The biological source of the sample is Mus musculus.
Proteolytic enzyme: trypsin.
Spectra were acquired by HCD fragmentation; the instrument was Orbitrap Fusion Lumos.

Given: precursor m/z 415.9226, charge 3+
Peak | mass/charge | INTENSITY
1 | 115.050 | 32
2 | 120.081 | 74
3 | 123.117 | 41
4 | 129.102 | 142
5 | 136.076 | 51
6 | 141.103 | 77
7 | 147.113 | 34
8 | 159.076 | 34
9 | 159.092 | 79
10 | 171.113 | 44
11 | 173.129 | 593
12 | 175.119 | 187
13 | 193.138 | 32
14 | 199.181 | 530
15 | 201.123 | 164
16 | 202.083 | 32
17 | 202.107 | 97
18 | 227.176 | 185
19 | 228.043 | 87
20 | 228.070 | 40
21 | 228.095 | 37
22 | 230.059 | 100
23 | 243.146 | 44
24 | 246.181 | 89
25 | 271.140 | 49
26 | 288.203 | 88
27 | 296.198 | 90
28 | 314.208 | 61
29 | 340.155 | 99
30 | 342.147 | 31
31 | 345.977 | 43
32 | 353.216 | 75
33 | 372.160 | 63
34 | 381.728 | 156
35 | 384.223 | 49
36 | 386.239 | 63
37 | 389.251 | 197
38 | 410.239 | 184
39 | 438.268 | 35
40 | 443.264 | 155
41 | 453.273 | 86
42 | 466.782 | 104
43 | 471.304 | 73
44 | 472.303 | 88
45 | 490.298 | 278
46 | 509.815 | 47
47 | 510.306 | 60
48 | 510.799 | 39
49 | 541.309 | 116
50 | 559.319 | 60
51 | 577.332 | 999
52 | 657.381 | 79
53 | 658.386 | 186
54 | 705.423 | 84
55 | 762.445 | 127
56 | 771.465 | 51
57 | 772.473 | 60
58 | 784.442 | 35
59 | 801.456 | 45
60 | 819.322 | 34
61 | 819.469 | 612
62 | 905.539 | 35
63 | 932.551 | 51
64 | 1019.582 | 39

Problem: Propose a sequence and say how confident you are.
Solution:
1. ILSIK(+114.04)STTLR, 99%

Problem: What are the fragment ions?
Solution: 175.119: y1, 288.203: y2, 389.251: y3, 490.298: y4, 577.332: y5, 819.469: y6, 410.239: y6 2+, 932.551: y7, 466.782: y7 2+, 1019.582: y8, 227.176: b2, 314.208: b3, 559.319: y5-H2O, 801.456: y6-H2O, 296.198: b3-H2O, 199.181: a2, 173.129: internal LS-CO, 201.123: internal LS, 443.264: internal SIK(+114.04)

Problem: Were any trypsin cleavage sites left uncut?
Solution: No, none.

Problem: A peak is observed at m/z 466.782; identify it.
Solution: The ion y7 2+ accounts for m/z 466.782: the last 7 residues (IKSTTLR), charge 2+.

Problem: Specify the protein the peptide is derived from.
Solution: Sarcoplasmic/endoplasmic reticulum calcium ATPase 1 (Atp2a1, Q8R429), residues 165 to 174.

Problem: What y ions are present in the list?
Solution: y1, y2, y3, y4, y5, y6, y7 and y8.